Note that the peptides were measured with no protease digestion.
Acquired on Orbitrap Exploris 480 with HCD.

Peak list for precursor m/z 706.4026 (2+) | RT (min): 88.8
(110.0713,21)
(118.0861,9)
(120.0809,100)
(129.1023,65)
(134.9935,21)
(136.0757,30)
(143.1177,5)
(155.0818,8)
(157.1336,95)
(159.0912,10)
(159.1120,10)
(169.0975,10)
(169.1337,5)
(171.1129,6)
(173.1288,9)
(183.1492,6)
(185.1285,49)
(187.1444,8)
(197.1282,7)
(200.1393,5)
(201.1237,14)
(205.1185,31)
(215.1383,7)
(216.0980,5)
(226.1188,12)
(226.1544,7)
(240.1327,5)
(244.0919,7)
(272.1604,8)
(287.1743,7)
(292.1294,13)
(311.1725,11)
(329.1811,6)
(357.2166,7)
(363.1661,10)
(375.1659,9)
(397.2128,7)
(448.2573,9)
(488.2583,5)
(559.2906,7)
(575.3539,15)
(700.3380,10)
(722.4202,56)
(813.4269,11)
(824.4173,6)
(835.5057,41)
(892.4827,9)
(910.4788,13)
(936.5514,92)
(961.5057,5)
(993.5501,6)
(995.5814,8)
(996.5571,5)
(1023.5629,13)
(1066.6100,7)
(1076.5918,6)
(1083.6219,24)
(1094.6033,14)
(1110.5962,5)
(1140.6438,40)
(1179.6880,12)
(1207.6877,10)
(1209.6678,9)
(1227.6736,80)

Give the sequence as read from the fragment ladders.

The precursor ion (m/z 706.4026, charge 2+) has a neutral mass of 1410.791 Da.

With water plus a proton (19.018) as the starting point, the y ladder from the C-terminus reads:
y1 118.0861: +99.0683 = V
y2 205.1185: +87.0324 = S
y? 575.3539: +370.2354 = a gap that this step does not resolve
y? 722.4202: +147.0663 = F
y? 835.5057: +113.0855 = L/I
y? 936.5514: +101.0457 = T
y? 1083.6219: +147.0705 = F
y? 1140.6438: +57.0219 = G
y? 1227.6736: +87.0298 = S
Step from the final y ion to the whole peptide (MH+): 184.12 = perhaps A + L/I (order unknown)

b ladder from the N-terminus, baseline proton = 1.007:
b2 185.1285: +184.1212 = perhaps A + L/I (order unknown)
b3 272.1604: +87.0319 = S
b4 329.1811: +57.0207 = G
b? 993.5501: +664.3690 = a gap that this step does not resolve
b? 1094.6033: +101.0532 = T
b? 1207.6877: +113.0844 = L/I
Subtracting water and the last b ion from MH+: 186.10 = perhaps S + V (order unknown)

Between the cleavages of b 993.5501 and y 575.3539, by the precursor mass: 156.10 = R

From these steps alone: [184.1212]SGFTLFRTLSV. Each L may be isoleucine.

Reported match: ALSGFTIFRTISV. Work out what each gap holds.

184.1212 Da is AL, whose residues add up to 184.121.
Whole peptide: calculated 1410.787 Da, measured 1410.791.

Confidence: 99%
Ions assigned: 118.0861 -> y1; 120.0809 -> F immonium; 157.1336 -> a2; 173.1288 -> int. LS-CO; 185.1285 -> b2; 187.1444 -> int. TI-CO; 197.1282 -> int. TI-H2O; 201.1237 -> int. LS; 205.1185 -> y2; 215.1383 -> int. TI; 272.1604 -> b3; 292.1294 -> int. SGF; 311.1725 -> b4-H2O; 329.1811 -> b4; 559.2906 -> b6-H2O; 575.3539 -> y5; 722.4202 -> y6; 835.5057 -> y7; 936.5514 -> y8; 993.5501 -> b9; 1066.6100 -> a10; 1076.5918 -> b10-H2O; 1083.6219 -> y9; 1094.6033 -> b10; 1140.6438 -> y10; 1179.6880 -> a11; 1207.6877 -> b11; 1209.6678 -> y11-H2O; 1227.6736 -> y11